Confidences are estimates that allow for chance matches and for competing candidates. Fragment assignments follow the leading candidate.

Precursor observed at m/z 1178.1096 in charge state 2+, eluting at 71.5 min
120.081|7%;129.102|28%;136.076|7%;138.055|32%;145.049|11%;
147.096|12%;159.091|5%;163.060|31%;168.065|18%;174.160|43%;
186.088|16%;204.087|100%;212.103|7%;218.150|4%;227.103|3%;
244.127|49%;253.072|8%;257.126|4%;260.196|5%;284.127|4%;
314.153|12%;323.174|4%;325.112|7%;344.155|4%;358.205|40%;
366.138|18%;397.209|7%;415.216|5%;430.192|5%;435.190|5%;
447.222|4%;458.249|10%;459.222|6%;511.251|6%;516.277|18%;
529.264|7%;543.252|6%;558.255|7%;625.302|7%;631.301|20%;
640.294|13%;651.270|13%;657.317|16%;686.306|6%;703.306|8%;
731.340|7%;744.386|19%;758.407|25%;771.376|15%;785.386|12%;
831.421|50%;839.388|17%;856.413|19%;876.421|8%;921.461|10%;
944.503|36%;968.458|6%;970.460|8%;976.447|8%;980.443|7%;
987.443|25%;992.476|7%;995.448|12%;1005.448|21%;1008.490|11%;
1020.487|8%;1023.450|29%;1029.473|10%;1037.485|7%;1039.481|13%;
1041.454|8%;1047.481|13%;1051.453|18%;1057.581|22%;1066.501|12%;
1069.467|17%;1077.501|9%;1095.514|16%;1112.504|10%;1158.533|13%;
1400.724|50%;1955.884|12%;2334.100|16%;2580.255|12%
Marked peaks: y3 (358.205), y5 (516.277), y6 (631.301), y7 (744.386), y8 (831.421), y9 (944.503), y10 (1057.581), y13 (1400.724), b4 (415.216), b5 (529.264), b6 (657.317), b7 (785.386), b8 (856.413), y1-H2O (129.102), y2-NH3 (244.127), b4-H2O (397.209), b5-H2O (511.251), b6-NH3 (640.294), b8-NH3 (839.388), internal TNQ (344.155), internal DVTN (430.192)
Suggested sequence: VDVTNQQAVDDLLLSLDGTPNK [very high, 99%]
Modifications: none | Monoisotopic mass: 2354.1965 Da | Mass error: +3.4 ppm | Bonds covered: 13 of 21

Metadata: Protein digestion was performed with trypsin.